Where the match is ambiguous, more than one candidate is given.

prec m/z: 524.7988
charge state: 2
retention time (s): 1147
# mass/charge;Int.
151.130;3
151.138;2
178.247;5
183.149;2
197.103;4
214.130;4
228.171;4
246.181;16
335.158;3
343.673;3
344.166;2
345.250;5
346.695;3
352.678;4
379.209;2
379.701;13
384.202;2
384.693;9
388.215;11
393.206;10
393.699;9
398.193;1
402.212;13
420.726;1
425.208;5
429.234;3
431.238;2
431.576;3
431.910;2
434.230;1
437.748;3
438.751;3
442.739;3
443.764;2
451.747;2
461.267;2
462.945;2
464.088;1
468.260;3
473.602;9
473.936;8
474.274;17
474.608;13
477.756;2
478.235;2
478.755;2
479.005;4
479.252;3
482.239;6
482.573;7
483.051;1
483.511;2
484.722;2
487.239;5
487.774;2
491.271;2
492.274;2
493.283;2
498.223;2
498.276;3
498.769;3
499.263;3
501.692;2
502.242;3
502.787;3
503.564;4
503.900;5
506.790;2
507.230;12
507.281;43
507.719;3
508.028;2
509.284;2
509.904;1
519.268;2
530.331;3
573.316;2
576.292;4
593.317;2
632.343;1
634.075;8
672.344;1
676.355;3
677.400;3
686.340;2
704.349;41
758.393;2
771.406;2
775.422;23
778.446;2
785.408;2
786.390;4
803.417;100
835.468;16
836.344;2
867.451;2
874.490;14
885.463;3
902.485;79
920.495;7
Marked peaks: 803.42 (b8), 902.49 (b9), 704.35 (b7), 775.42 (a8), 246.18 (y2), 835.47 (y8), 874.49 (a9), 402.21 (b8^2), 393.21 (b8-H2O^2), 393.70 (b8-NH3^2), 345.25 (y3), 576.29 (b6), 228.17 (y2-H2O), 197.10 (b2-NH3), 786.39 (b8-NH3), 214.13 (b2), 352.68 (b7^2), 442.74 (b9-H2O^2), 885.46 (b9-NH3), 343.67 (b7-H2O^2), 502.24 (b5-NH3), 677.40 (y6), 530.33 (y5), 676.36 (a7), 451.75 (b9^2), 344.17 (b7-NH3^2), 785.41 (b8-H2O), 778.45 (y7), 491.27 (a5), 686.34 (b7-H2O), 519.27 (b5), 487.77 (y9-NH3^2)
Assignment: GRGTFGQVVK
Est. probability: 99%
Calculated monoisotopic mass: 1047.5825 Da | Intensity explained: 57% | Cleavages seen: 8 of 9 | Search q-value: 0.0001 | Observed mass: 1047.583 Da

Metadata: Origin (species): Homo sapiens. The sample: material: CD34-enriched hematopoietic progenitor cells from mobilized blood; clinical group: benign (no hematological malignancy); extract: HLA class I peptides (W6/32 immunoaffinity); method: nano-LC-MS/MS, Orbitrap Fusion Lumos, CID, positive. Peptides analyzed as is, no protease digest. Fragmented by CID.